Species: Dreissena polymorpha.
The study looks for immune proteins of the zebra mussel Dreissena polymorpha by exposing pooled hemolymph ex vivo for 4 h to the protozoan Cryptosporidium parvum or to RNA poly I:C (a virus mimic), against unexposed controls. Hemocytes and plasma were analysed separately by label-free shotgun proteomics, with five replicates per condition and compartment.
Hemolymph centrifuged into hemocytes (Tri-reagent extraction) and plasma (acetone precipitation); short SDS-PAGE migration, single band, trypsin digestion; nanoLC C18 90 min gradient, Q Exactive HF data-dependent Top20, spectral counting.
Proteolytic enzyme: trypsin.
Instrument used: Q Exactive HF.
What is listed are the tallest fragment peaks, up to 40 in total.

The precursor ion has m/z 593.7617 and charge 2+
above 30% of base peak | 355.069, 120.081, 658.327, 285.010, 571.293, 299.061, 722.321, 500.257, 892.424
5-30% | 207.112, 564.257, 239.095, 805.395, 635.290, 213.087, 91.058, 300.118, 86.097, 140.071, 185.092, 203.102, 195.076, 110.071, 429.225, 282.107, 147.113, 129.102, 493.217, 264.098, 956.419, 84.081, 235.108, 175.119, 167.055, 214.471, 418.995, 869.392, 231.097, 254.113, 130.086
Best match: ETSFSAANGM(+15.99)R [99%]
Mods: oxidation on M10; Elemental formula: C47H75N15O19S; Calculated monoisotopic mass: 1185.5084 Da; Bonds covered: 7 of 10; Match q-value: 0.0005; Protein's organism: Dreissena polymorpha
What each peak is: Imm-F (120.081), y(7)-CH4SO (658.327), y(6)-CH4SO (571.293), y(7) (722.321), y(5)-CH4SO (500.257), y(9)-CH4SO (892.424), y(5) (564.257), y(8)-CH4SO (805.395), y(6) (635.290), b(2)-H2O (213.087), b(3)-H2O (300.118), a(2) (203.102), y(4) (493.217), y(9) (956.419), y(1) (175.119), y(8) (869.392), b(2) (231.097)